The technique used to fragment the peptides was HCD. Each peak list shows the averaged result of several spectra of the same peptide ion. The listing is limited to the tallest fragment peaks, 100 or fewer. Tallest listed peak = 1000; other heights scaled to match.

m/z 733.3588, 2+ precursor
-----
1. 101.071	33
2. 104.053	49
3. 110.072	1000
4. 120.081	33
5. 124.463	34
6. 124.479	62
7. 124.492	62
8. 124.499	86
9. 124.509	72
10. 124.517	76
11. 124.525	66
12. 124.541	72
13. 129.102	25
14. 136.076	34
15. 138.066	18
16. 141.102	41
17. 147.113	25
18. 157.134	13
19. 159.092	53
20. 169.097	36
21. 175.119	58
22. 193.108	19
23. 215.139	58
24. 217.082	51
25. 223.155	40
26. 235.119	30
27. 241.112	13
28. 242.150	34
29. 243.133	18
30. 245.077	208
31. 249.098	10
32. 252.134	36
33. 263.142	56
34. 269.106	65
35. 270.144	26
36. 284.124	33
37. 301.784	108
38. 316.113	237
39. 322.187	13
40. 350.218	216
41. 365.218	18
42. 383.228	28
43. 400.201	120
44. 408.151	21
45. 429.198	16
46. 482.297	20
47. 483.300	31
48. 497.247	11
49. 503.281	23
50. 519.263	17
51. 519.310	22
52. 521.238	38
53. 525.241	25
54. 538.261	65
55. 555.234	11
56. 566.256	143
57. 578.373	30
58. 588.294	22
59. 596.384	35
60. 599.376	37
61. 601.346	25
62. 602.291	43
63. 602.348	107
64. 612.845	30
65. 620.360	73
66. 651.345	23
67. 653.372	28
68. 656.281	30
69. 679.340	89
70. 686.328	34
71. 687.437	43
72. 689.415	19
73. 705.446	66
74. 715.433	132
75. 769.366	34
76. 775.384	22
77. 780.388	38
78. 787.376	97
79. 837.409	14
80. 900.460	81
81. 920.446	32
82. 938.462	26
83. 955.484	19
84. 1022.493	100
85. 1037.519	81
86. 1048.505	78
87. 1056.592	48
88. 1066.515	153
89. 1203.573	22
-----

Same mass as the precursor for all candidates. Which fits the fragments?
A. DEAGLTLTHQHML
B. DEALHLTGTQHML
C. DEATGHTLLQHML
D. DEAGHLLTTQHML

B, which is DEALHLTGTQHML. Compare the matched b and y ions: 8 for A, 18 for B, 8 for C and 9 for D.

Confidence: 0.99
Peak labels: 263.142 [y2] | 400.201 [y3] | 686.328 [y6] | 787.376 [y7] | 900.460 [y8] | 1037.519 [y9] | 519.263 [y9^2+] | 245.077 [b2] | 316.113 [b3] | 429.198 [b4] | 566.256 [b5] | 679.340 [b6] | 780.388 [b7] | 837.409 [b8] | 938.462 [b9] | 1066.515 [b10] | 1203.573 [b11] | 602.291 [b11^2+] | 769.366 [y7-18] | 920.446 [b9-18] | 1048.505 [b10-18] | 217.082 [a2] | 538.261 [a5] | 651.345 [a6] | 215.139 [internal LT] | 241.112 [internal HM-28] | 269.106 [internal HM] | 322.187 [internal ALH] | 101.071 [Imm-Q] | 104.053 [Imm-M] | 110.072 [Imm-H]